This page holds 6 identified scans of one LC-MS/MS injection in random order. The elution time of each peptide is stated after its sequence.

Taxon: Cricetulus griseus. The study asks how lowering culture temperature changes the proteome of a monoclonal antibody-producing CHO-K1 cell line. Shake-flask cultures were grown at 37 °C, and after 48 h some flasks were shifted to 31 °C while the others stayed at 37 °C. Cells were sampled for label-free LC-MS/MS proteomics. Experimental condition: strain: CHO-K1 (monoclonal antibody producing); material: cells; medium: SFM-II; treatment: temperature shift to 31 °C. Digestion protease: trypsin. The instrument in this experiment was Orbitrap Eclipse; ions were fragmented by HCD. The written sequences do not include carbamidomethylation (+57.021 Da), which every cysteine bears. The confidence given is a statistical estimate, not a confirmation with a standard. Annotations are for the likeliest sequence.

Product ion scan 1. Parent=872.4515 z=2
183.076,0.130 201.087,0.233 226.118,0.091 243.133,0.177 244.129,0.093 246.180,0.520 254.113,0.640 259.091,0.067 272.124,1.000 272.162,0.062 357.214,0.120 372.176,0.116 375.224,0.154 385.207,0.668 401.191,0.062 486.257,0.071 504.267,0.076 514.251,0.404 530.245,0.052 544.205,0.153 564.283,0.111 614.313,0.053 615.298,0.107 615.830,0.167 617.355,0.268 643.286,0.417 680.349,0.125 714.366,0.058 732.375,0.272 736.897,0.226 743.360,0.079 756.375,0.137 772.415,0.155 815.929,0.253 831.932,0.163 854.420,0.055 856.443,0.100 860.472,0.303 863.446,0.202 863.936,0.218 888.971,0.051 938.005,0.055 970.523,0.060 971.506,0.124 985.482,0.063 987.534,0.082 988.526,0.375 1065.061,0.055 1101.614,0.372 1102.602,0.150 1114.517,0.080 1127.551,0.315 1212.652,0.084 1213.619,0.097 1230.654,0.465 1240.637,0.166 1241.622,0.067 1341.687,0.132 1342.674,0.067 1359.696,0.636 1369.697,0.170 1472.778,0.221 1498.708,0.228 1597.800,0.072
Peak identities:
mz,ion
246.180,y2
375.224,y3
504.267,y4
617.355,y5
732.375,y6
860.472,y7
988.526,y8
1101.614,y9
1230.654,y10
615.830,y10++
1359.696,y11
680.349,y11++
1472.778,y12
736.897,y12++
772.415,y13++
815.929,y14++
201.087,b2
272.124,b3
385.207,b4
514.251,b5
643.286,b6
756.375,b7
1127.551,b10
564.283,b10++
1240.637,b11
1369.697,b12
1498.708,b13
1597.800,b14
357.214,y3-H2O
486.257,y4-H2O
714.366,y6-H2O
970.523,y8-H2O
971.506,y8-NH3
1212.652,y10-H2O
1213.619,y10-NH3
1341.687,y11-H2O
1342.674,y11-NH3
183.076,b2-H2O
254.113,b3-H2O
244.129,a3
615.298,a6
863.446,precursor-H2O++
863.936,precursor-NH3++
243.133,internal LE
259.091,internal EE
272.162,internal SAL
372.176,internal LEE
Suggested sequence: (+42.01)-ASALEELQKDLEEVK - 99%
tR = 129.0 min

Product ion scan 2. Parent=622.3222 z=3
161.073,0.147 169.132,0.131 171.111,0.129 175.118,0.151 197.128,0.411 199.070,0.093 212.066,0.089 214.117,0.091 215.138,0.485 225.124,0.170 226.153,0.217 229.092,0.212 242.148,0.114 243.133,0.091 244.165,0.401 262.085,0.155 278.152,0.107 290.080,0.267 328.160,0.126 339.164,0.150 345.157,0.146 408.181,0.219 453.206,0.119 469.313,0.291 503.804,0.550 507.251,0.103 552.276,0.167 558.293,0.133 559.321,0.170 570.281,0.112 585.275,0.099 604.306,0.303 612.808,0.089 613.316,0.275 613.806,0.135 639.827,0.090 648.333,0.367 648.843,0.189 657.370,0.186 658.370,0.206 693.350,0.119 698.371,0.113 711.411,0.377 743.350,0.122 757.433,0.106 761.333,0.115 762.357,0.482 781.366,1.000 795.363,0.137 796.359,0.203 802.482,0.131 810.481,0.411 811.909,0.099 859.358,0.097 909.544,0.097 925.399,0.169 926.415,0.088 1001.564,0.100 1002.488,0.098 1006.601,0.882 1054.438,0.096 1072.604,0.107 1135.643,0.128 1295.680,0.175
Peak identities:
mz,ion
244.165,y2
469.313,y4
711.411,y6
810.481,y7
909.544,y8
1006.601,y9
503.804,y9++
1135.643,y10
1295.680,y11
648.333,y11++
811.909,y14++
243.133,b2
570.281,b5
859.358,b7
226.153,y2-H2O
559.321,y10-H2O++
639.827,y11-NH3++
225.124,b2-H2O
339.164,b3-H2O
453.206,b4-H2O
552.276,b5-H2O
215.138,a2
169.132,internal PV-CO
197.128,internal PV
214.117,internal NV
229.092,internal NN
262.085,internal CE-CO
290.080,internal CE
328.160,internal NNV
Suggested sequence: ELNNVCEPVVNQPKPK - 99%
tR = 47.3 min

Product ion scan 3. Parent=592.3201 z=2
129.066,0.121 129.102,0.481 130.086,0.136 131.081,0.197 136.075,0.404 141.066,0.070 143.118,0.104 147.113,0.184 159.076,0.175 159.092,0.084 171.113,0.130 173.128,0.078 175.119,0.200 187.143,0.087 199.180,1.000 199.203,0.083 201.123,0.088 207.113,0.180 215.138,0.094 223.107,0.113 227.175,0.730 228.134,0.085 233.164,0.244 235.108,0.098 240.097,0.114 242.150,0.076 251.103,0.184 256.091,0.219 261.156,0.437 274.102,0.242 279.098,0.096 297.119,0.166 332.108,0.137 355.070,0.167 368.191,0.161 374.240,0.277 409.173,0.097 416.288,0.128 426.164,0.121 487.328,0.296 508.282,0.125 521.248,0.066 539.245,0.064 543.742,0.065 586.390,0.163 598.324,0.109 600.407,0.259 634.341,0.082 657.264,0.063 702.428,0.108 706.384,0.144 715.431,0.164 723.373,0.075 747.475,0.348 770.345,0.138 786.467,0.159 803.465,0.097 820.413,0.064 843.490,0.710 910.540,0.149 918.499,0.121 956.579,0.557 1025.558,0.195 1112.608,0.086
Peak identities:
mz,ion
147.113,y1
261.156,y2
374.240,y3
487.328,y4
600.407,y5
747.475,y6
910.540,y7
1025.558,y8
1112.608,y9
159.076,b2
274.102,b3
129.102,y1-H2O
130.086,y1-NH3
141.066,b2-H2O
256.091,b3-H2O
131.081,a2
426.164,internal DYF
539.245,internal DYFL
136.075,imm(Y)
Suggested sequence: ASDYFLLLNK - 99%
tR = 93.9 min

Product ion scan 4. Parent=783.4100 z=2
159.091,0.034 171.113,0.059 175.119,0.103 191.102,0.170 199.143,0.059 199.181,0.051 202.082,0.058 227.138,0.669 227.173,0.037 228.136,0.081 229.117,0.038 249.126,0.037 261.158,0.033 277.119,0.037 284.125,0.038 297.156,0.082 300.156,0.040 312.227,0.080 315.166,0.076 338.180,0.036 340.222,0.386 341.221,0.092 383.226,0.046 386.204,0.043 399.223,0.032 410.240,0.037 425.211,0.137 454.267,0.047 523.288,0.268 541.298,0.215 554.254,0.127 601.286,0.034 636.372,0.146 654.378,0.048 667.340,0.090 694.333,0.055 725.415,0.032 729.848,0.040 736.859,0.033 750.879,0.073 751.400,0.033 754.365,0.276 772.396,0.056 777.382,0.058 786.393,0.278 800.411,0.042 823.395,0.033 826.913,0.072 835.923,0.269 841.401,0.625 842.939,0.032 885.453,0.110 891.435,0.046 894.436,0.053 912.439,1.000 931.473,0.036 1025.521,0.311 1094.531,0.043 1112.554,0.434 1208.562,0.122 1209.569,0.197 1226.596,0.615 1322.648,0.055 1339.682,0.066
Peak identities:
mz,ion
175.119,y1
338.180,y2
425.211,y3
554.254,y4
667.340,y5
754.365,y6
841.401,y7
912.439,y8
1025.521,y9
1112.554,y10
1226.596,y11
1339.682,y12
227.138,b2
340.222,b3
454.267,b4
541.298,b5
654.378,b6
725.415,b7
823.395,y7-H2O
894.436,y8-H2O
1094.531,y10-H2O
1209.569,y11-NH3
1322.648,y12-NH3
523.288,b5-H2O
636.372,b6-H2O
199.143,a2
312.227,a3
199.181,internal LL-CO
202.082,internal NS
227.173,internal LL
297.156,internal LNS-H2O
315.166,internal LNS
386.204,internal NSLA
Suggested sequence: (+42.01)-ALLNSLASSLESYR - 99%
tR = 139.6 min

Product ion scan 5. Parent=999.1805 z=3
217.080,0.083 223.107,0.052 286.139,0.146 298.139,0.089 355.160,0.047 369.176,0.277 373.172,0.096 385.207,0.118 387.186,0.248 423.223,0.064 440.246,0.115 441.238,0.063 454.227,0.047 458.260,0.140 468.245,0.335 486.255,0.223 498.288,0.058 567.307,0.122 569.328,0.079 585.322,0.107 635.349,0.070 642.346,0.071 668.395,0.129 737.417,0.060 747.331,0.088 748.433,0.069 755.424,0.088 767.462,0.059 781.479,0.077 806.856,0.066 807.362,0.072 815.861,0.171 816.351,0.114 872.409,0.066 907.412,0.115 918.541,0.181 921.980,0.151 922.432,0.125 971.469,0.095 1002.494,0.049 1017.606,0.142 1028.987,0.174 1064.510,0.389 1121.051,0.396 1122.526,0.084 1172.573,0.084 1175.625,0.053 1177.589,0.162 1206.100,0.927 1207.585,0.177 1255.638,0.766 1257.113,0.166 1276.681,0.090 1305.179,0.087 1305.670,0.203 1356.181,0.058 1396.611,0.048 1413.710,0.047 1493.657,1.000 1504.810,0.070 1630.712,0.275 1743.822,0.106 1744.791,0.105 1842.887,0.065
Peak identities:
mz,ion
907.412,y7
1396.611,y11
1493.657,y12
747.331,y12++
1630.712,y13
815.861,y13++
1743.822,y14
872.409,y14++
1842.887,y15
971.469,y16++
1028.987,y17++
1064.510,y18++
1121.051,y19++
1177.589,y20++
1206.100,y21++
1255.638,y22++
1305.179,y23++
286.139,b3
387.186,b4
486.255,b5
585.322,b6
642.346,b7
755.424,b8
806.856,y13-H2O++
807.362,y13-NH3++
369.176,b4-H2O
468.245,b5-H2O
567.307,b6-H2O
737.417,b8-H2O
458.260,a5
217.080,internal DT
385.207,internal ADVV
1305.670,y23++ isotope
Suggested sequence: GLDTVVGLLADVVLHPCLTDEEIEMTR - 90%
tR = 141.2 min

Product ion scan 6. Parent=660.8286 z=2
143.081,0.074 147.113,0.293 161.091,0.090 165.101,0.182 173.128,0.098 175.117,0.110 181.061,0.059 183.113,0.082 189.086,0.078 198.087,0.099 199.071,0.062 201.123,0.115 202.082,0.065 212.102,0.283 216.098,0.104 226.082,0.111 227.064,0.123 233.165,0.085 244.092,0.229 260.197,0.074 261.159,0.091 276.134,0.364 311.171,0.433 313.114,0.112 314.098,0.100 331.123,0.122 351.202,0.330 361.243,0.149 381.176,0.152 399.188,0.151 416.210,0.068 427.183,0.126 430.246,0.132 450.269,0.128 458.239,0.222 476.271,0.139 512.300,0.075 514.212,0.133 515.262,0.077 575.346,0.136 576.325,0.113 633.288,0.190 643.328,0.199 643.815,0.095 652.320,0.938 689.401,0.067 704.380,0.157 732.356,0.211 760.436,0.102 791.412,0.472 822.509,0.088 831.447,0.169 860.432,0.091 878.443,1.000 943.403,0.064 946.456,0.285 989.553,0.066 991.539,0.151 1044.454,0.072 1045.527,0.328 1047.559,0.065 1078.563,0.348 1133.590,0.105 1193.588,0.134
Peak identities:
mz,ion
175.117,y1
633.288,y6
732.356,y7
831.447,y8
946.456,y9
1045.527,y10
276.134,b2
652.320,precursor-NH3++
313.114,internal SEN-H2O
331.123,internal SEN
Suggested sequence: FQVDVVSENAGR - 99%
tR = 64.7 min